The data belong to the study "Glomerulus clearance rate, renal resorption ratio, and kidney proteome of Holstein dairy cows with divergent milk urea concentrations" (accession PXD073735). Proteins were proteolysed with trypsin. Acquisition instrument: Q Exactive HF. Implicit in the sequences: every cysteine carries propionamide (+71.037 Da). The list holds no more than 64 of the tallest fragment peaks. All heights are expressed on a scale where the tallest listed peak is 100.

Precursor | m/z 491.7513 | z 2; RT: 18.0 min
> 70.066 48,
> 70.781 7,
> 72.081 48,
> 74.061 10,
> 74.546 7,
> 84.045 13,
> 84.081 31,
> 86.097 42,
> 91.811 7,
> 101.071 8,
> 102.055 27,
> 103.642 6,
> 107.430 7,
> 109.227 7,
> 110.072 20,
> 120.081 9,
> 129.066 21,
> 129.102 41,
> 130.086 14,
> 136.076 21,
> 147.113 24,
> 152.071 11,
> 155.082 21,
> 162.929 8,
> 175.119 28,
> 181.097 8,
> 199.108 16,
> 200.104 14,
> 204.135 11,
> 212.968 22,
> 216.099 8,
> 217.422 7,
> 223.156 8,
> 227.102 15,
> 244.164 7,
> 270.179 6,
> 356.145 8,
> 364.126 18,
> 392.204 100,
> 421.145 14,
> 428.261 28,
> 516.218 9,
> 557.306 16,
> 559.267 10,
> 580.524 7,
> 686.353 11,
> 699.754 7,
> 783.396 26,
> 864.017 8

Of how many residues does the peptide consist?
A total of 10 residues.

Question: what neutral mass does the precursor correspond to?
Using (m/z − 1.00728) × 2, the mass is 981.488 Da.

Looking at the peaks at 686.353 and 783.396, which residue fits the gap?
They sit 97.043 apart, and that matches proline (P) (residue mass 97.053).

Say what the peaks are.
175.119: y1 +R
428.261: y4 +PGV
557.306: y5 +E
686.353: y6 +E
783.396: y7 +P
392.204: y7^2
129.066: b2 +AG
200.104: b3 +A
101.071: a2
356.145: internal PEE
70.066: immonium P
72.081: immonium V
84.045: immonium E-H2O
102.055: immonium E

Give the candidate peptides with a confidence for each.
  AGAPEEPGVR 0.99

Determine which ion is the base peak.
mz=392.204; ion=y7^2; description=the last 7 residues (PEEPGVR), charge 2+

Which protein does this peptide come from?
C2CD2L protein (C2CD2L, A7Z071), residues 77 to 86.

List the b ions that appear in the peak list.
b2 and b3.